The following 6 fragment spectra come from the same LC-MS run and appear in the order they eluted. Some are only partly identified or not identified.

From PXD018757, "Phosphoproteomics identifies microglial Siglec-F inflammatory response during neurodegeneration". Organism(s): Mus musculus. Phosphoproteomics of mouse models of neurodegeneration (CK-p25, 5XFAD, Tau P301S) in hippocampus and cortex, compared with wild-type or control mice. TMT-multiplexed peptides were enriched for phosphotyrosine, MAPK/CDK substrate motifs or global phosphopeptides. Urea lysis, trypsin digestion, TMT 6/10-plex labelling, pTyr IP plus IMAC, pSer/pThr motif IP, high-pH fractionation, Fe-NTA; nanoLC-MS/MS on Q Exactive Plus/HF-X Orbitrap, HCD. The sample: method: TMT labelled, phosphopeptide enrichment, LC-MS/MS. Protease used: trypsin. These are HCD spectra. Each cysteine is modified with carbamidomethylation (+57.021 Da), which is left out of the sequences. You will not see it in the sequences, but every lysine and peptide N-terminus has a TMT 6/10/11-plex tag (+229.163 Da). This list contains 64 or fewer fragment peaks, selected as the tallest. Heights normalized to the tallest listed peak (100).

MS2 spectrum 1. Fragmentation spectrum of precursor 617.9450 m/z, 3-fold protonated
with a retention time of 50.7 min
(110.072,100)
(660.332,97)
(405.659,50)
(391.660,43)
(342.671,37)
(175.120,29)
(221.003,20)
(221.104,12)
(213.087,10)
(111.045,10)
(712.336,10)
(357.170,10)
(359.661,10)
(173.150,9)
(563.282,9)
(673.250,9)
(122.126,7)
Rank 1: S[+79.9663]M[+15.9949]EHVAPDPTGTER (prob. 0.90)
Modified residues: phosphorylation on S1 and oxidation on M2 | Molecular formula: C70[13C]4H120N20[15N]O30PS | Calculated mass: 1850.8073 Da | Mass error: +3.2 ppm | Taxon: Mus musculus | Order not shown by the fragments: S1-E3, V5-D8, T10-E13
Matched peaks: 175.120 y1 | 563.282 y5 | 660.332 y6 | 673.250 b3 | 405.659 b4^2 | 712.336 b4-98 | 213.087 internal PD | 110.072 immonium H

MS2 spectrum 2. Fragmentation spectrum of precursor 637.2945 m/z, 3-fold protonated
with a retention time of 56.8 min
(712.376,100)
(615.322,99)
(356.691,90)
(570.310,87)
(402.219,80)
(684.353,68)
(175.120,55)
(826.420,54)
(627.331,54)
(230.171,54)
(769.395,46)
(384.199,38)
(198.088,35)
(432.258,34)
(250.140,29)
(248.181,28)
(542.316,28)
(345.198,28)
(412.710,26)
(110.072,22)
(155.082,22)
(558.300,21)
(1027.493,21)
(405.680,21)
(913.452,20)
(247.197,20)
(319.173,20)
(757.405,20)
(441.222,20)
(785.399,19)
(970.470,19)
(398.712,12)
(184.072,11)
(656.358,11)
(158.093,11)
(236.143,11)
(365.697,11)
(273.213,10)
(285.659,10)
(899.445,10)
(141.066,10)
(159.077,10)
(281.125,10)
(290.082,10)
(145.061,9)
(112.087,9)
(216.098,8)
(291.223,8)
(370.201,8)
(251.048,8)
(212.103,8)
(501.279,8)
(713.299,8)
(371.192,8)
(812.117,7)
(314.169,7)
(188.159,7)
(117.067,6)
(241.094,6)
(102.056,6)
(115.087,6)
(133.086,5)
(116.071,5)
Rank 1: DGPAGGTGGSGGPGGS[+79.9663]LGSR (prob. 0.98)
Modified residues: phosphorylation on S16 | Molecular formula: C70[13C]4H122N24[15N]O32P | Calculated mass: 1908.8530 Da | Mass error: +4.5 ppm | Taxon: Mus musculus | Order not shown by the fragments: P3-A4, S10-G12, G14-S16, G18-S19
Matched peaks: 175.120 y1 | 319.173 y3 | 432.258 y4 | 713.299 y7 | 405.680 y8^2 | 345.198 b1 | 402.219 b2 | 570.310 b4 | 627.331 b5 | 684.353 b6 | 785.399 b7 | 899.445 b9 | 158.093 y1-17 | 501.279 y5-98 | 558.300 y6-98 | 615.322 y7-98 | 712.376 y8-98 | 356.691 y8-98^2 | 769.395 y9-98 | 826.420 y10-98 | 913.452 y11-98 | 970.470 y12-98 | 1027.493 y13-98 | 542.316 a4 | 656.358 a6 | 757.405 a7 | 117.067 internal GS-28 | 141.066 internal GT-18 | 145.061 internal GS | 155.082 internal GP | 159.077 internal GT | 198.088 internal GGT-18 | 212.103 internal GGP | 216.098 internal GGT | 112.087 immonium R-17 | 230.171 tag ion

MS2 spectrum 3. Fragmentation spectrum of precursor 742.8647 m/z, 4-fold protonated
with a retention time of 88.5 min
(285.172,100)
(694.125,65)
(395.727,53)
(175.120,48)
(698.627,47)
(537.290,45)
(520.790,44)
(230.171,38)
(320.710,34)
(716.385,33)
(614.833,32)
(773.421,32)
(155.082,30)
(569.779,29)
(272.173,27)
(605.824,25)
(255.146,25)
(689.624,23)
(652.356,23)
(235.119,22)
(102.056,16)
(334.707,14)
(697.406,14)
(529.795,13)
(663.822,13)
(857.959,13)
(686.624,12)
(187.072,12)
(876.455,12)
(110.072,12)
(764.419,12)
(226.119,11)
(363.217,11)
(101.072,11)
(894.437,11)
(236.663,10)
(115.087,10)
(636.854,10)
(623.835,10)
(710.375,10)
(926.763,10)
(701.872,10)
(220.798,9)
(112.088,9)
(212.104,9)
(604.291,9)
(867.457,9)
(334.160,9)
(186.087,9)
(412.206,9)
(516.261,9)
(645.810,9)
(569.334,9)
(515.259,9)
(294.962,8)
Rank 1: RNS[+79.9663]VGSLDSTIEGSVISS[+79.9663]PRPHQR (prob. 0.80)
Matched peaks: 175.120 y1 | 537.290 y4 | 395.727 y6^2 | 334.160 b3^2 | 412.206 b5^2 | 569.779 b8^2 | 663.822 b10^2 | 773.421 y6-17 | 716.385 y13-98^2 | 569.334 b3-98 | 285.172 b3-98^2 | 334.707 b4-98^2 | 363.217 b5-98^2 | 520.790 b8-98^2 | 604.291 b9-18^2 | 614.833 b10-98^2 | 187.072 internal EG | 235.119 internal PH | 101.072 immonium Q | 102.056 immonium E | 110.072 immonium H | 112.088 immonium R-17 | 230.171 tag ion

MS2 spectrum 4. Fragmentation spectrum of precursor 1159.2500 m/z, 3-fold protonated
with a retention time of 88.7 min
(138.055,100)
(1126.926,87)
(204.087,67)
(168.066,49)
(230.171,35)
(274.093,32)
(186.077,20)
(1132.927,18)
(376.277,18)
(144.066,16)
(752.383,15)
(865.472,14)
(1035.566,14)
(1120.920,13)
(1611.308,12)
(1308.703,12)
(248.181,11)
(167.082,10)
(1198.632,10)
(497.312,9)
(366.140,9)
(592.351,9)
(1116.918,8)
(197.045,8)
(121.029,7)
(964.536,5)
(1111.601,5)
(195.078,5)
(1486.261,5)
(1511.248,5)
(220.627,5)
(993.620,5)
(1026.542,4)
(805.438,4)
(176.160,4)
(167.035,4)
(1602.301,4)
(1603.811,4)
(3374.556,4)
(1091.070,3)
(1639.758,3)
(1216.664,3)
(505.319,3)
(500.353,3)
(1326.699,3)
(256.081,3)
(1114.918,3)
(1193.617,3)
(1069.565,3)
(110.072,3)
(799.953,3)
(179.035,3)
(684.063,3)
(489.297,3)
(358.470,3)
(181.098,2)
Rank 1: RRPVSVS[+79.9663]PSSSQEISENQYAVICSEK (prob. 0.75); else RRPVS[+79.9663]VSPSSSQEISENQYAVICSEK (prob. 0.10)
Taxon: Mus musculus
Matched peaks, assuming the first: 376.277 y1 | 505.319 y2 | 592.351 y3 | 752.383 y4 | 865.472 y5 | 964.536 y6 | 1035.566 y7 | 1198.632 y8 | 1326.699 y9 | 993.620 b7-98 | 497.312 b7-98^2 | 1026.542 b17-98^2 | 230.171 tag ion

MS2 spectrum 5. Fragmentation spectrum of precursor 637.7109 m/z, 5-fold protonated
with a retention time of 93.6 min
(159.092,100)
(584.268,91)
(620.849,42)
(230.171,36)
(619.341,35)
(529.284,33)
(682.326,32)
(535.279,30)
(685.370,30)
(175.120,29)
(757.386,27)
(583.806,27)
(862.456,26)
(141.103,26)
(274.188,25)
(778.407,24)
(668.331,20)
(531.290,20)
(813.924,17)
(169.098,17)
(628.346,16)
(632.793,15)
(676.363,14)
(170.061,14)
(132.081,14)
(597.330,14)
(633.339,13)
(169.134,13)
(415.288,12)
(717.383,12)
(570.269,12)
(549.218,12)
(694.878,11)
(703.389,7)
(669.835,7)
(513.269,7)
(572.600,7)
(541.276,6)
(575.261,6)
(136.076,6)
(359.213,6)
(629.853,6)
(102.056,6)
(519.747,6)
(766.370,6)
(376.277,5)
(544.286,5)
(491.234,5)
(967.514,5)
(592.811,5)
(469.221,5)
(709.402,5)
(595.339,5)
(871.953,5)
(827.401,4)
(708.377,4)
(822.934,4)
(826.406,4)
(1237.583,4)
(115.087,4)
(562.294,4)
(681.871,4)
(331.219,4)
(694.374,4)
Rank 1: ETS[+79.9663]PTRGEPVPAWEGKS[+79.9663]PEQEVR (prob. 0.75); else ET[+79.9663]SPTRGEPVPAWEGKS[+79.9663]PEQEVR (prob. 0.20)
Taxon: Mus musculus
Matched peaks, assuming the first: 175.120 y1 | 274.188 y2 | 531.290 y4 | 757.386 y6 | 669.835 y9^2 | 827.401 y11^2 | 359.213 b1 | 491.234 b6^2 | 519.747 b7^2 | 584.268 b8^2 | 632.793 b9^2 | 682.326 b10^2 | 766.370 b12^2 | 826.406 y7-98 | 620.849 y9-98^2 | 685.370 y10-98^2 | 778.407 y11-98^2 | 813.924 y12-98^2 | 862.456 y13-98^2 | 529.284 b3-98 | 535.279 b8-98^2 | 575.261 b8-18^2 | 583.806 b9-98^2 | 633.339 b10-98^2 | 681.871 b11-98^2 | 717.383 b12-98^2 | 331.219 a1 | 141.103 internal PA-28 | 169.098 internal PA | 415.288 internal GK | 541.276 internal PTRGE | 102.056 immonium E | 159.092 immonium W | 230.171 tag ion

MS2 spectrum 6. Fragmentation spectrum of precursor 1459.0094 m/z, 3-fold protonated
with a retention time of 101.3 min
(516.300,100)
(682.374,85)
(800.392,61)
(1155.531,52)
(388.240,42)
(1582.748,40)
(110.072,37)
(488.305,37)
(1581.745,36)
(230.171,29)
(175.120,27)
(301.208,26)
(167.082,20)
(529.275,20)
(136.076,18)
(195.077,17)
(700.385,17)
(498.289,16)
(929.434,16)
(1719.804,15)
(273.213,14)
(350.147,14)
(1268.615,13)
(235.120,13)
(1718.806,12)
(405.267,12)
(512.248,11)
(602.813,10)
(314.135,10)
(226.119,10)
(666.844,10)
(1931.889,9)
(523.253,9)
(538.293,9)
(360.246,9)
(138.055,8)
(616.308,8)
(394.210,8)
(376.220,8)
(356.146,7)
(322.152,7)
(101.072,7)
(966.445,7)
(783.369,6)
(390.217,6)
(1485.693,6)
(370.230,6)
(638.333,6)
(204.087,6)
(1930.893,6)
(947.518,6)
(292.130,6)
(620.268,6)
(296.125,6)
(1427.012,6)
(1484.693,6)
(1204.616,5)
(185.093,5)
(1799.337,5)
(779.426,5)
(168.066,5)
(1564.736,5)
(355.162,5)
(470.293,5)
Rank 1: ASQPS[+79.9663]PPAQEAGYSTLAQSYTPDHPSELPEEPSSPQER (prob. 0.99)
Modified residues: phosphorylation on S5 | Molecular formula: C182[13C]4H282N48[15N]O71P | Calculated mass: 4373.9804 Da | Mass error: +5.9 ppm | Taxon: Mus musculus | Order not shown by the fragments: P4-T21, P22-D23, S26-E27, P29-E30, P32-S33, P35-E37
Matched peaks: 175.120 y1 | 529.275 y4 | 616.308 y5 | 800.392 y7 | 929.434 y8 | 1155.531 y10 | 1268.615 y11 | 1484.693 y13 | 1581.745 y14 | 1718.806 y15 | 1930.893 y17 | 301.208 b1 | 388.240 b2 | 516.300 b3 | 512.248 y4-17 | 783.369 y7-17 | 370.230 b2-18 | 498.289 b3-18 | 682.374 b5-98 | 779.426 b6-98 | 947.518 b8-98 | 1204.616 b10-98 | 273.213 a1 | 360.246 a2 | 488.305 a3 | 167.082 internal PS-18 | 185.093 internal PS | 226.119 internal QP | 235.120 internal HP | 292.130 internal AGY | 296.125 internal TPD-18 | 314.135 internal TPD | 322.152 internal HPS | 350.147 internal PDH | 355.162 internal PQE | 356.146 internal PEE | 394.210 internal PPAQ | 523.253 internal PPAQE | 101.072 immonium Q | 110.072 immonium H | 136.076 immonium Y | 230.171 tag ion | 1485.693 y13 13C | 1582.748 y14 13C | 1719.804 y15 13C | 1931.889 y17 13C